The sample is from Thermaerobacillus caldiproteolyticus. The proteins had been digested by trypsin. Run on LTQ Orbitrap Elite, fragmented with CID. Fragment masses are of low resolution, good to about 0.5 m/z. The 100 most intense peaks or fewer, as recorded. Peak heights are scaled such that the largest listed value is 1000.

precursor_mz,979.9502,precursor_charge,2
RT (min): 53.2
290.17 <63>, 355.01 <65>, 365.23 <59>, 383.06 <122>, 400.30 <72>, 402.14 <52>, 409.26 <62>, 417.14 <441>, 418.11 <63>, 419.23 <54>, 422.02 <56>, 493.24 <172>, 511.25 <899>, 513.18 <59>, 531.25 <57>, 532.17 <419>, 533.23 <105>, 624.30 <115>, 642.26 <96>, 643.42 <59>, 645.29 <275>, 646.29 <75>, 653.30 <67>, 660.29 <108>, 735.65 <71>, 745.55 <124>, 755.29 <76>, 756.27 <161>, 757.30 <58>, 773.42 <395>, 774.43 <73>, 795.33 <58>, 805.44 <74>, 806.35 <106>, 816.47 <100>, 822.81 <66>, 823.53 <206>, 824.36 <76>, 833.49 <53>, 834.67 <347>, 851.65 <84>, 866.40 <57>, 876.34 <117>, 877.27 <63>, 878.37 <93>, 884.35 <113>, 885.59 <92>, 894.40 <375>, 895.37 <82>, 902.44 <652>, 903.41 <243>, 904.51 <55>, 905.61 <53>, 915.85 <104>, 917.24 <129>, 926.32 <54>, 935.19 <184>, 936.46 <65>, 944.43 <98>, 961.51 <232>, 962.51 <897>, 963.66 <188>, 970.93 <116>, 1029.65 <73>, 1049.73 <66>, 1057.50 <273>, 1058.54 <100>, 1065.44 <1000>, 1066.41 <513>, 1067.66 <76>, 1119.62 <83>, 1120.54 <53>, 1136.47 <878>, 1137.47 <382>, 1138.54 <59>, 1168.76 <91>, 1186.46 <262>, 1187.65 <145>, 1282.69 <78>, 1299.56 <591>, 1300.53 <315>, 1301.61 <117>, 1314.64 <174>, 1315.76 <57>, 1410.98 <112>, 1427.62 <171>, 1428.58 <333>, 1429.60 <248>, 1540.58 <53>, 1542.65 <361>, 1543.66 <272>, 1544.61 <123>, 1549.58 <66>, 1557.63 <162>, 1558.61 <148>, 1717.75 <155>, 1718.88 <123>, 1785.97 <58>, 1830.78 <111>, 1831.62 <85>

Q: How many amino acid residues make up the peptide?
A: 15 amino acid residues.

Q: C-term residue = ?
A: Residue: arginine (R).

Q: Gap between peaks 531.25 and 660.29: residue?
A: It works out to 129.04, which fits glutamate (E) (residue mass 129.04).

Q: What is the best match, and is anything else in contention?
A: KLC(+57.02)EEYAYEQIDNQR [0.99]

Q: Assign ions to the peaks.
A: {"417.14": "y_3 +NQR", "532.17": "y_4 +D", "645.29": "y_5 +I", "773.42": "y_6 +Q", "902.44": "y_7 +E", "1065.44": "y_8 +Y", "1136.47": "y_9 +A", "1299.56": "y_10 +Y", "1428.58": "y_11 +E", "1557.63": "y_12 +E", "1717.75": "y_13 +C(+57.02)", "1830.78": "y_14 +L", "915.85": "y_14^2", "402.14": "b_3 +KLC(+57.02)", "531.25": "b_4 +E", "660.29": "b_5 +E", "894.40": "b_7 +YA", "1057.50": "b_8 +Y", "1186.46": "b_9 +E", "1314.64": "b_10 +Q", "1427.62": "b_11 +I", "1542.65": "b_12 +D", "755.29": "y_6-H2O", "756.27": "y_6-NH3", "884.35": "y_7-H2O", "1540.58": "y_12-NH3", "513.18": "b_4-H2O", "642.26": "b_5-H2O", "805.44": "b_6-H2O", "806.35": "b_6-NH3", "876.34": "b_7-H2O", "795.33": "a_6", "866.40": "a_7", "970.93": "p-H2O^2", "418.11": "y_3 13C", "646.29": "y_5 13C", "757.30": "y_6-NH3 13C", "774.43": "y_6 13C", "895.37": "b_7 13C", "903.41": "y_7 13C", "1058.54": "b_8 13C", "1066.41": "y_8 13C", "1137.47": "y_9 13C", "1187.65": "b_9 13C", "1300.53": "y_10 13C", "1315.76": "b_10 13C", "1429.60": "y_11 13C", "1543.66": "b_12 13C", "1558.61": "y_12 13C", "1718.88": "y_13 13C", "1831.62": "y_14 13C"}